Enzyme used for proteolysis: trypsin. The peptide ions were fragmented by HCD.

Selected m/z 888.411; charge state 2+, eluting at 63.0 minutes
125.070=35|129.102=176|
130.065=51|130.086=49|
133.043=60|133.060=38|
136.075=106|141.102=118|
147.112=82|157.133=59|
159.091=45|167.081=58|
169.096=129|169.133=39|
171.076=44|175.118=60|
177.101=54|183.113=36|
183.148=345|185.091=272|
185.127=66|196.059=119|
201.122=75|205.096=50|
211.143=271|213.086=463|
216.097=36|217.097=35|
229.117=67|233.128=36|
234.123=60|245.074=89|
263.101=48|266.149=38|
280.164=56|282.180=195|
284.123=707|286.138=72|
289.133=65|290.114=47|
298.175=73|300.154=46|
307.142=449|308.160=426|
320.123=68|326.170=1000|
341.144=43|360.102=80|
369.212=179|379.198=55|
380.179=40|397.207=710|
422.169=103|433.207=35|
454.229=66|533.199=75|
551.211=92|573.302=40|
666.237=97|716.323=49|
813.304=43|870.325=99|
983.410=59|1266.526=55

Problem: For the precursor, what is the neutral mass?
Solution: Take the m/z, subtract 1.00728, multiply what remains by 2, and you get 1774.807 Da.

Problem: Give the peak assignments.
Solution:
147.112,y(1) +K
307.142,y(2) +C[Carbamidomethyl]
422.169,y(3) +D
551.211,y(4) +E
666.237,y(5) +D
813.304,y(6) +F
870.325,y(7) +G
983.410,y(8) +L
1266.526,y(11) +PAD
213.086,b(2) +DP
326.170,b(3) +L
397.207,b(4) +A
129.102,y(1)-H2O
130.086,y(1)-NH3
289.133,y(2)-H2O
290.114,y(2)-NH3
533.199,y(4)-H2O
308.160,b(3)-H2O
379.198,b(4)-H2O
185.091,a(2)
298.175,a(3)
369.212,a(4)
141.102,int PA-CO
157.133,int LA-CO
169.096,int PA
177.101,int GF-CO
183.148,int PL-CO
185.127,int LA
201.122,int DL-CO
205.096,int GF
211.143,int PL
229.117,int DL
245.074,int DE
263.101,int FD
282.180,int PLA
284.123,int PAD
286.138,int DLG
300.154,int ADL
320.123,int GFD
360.102,int DED
433.207,int DLGF
454.229,int PADLG
133.043,imm. C(cam)

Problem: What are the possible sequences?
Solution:
#1 DPLAIPADLGFDEDC[Carbamidomethyl]K (confidence 99%)

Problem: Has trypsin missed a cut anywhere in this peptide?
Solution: There are none.

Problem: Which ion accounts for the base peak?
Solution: The peak at m/z 326.170 is b(3): the first 3 residues (DPL), charge 1+.

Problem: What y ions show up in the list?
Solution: y1, y2, y3, y4, y5, y6, y7, y8 and y11.